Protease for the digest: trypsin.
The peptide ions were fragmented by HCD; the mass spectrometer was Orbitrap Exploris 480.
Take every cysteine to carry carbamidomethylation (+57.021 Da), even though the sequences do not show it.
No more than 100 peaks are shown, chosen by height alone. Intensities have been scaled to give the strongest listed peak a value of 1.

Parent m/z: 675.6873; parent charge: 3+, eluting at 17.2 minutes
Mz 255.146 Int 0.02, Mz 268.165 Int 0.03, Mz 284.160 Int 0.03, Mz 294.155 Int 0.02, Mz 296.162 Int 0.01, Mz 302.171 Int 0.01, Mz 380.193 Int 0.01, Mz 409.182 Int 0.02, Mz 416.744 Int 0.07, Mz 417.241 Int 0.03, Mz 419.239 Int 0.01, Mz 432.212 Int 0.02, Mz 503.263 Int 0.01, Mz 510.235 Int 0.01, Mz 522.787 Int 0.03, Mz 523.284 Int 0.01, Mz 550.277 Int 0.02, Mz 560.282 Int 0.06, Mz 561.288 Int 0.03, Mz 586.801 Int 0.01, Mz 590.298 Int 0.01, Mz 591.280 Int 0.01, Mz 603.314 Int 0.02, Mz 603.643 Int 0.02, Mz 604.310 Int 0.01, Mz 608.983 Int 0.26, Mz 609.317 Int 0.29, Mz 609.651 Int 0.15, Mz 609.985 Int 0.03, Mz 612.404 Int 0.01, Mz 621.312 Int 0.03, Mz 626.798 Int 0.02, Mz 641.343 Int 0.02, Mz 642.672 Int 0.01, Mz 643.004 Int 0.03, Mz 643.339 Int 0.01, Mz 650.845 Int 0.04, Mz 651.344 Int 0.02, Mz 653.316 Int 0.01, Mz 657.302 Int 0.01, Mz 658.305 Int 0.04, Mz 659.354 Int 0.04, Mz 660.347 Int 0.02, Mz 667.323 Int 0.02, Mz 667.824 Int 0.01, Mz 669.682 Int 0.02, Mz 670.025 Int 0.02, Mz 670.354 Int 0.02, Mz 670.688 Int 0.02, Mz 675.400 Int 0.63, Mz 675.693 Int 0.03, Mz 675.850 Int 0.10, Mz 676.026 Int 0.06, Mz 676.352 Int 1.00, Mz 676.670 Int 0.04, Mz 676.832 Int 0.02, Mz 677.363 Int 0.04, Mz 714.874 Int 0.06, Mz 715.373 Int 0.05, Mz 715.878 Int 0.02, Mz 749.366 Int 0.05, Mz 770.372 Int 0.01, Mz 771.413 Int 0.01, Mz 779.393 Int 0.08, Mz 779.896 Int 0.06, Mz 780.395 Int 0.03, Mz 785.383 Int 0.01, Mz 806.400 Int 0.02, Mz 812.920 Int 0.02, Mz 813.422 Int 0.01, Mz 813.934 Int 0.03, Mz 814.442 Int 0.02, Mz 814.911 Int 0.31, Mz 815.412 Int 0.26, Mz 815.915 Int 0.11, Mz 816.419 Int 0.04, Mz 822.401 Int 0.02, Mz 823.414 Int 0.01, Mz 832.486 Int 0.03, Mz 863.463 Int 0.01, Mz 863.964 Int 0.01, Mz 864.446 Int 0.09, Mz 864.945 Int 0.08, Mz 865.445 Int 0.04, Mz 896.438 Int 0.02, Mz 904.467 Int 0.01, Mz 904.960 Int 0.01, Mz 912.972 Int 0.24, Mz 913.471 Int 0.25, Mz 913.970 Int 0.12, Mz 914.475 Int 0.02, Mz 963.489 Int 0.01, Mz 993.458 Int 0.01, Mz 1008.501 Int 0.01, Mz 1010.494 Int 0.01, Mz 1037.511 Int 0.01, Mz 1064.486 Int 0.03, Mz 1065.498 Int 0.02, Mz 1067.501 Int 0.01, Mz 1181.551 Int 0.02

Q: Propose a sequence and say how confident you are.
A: VTPVAEQQQPDGRFPTVR
Match probability: 0.99

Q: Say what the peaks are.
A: internal PVA (268.165); y7++ (416.744); y9++ (522.787); y10++ (586.801); y16+++ (608.983); y16+++ isotope (609.317); y16+++ 2nd isotope (609.651); y16+++ 3rd isotope (609.985); y11++ (650.845); y11++ isotope (651.344); p-H2O+++ (669.682); p-NH3+++ (670.025); p-NH3+++ isotope (670.354); p-NH3+++ 2nd isotope (670.688); p+++ (675.693); y12++ (714.874); y12++ isotope (715.373); y12++ 2nd isotope (715.878); y13-H2O++ (770.372); y13++ (779.393); y13++ isotope (779.896); y13++ 2nd isotope (780.395); y14-NH3++ (806.400); y14++ (814.911); y14++ isotope (815.412); y14++ 2nd isotope (815.915); y14++ 3rd isotope (816.419); y7 (832.486); y15++ (864.446); y15++ isotope (864.945); y15++ 2nd isotope (865.445); y16-NH3++ (904.467); y16++ (912.972); y16++ isotope (913.471); y16++ 2nd isotope (913.970); y16++ 3rd isotope (914.475); y17++ (963.489)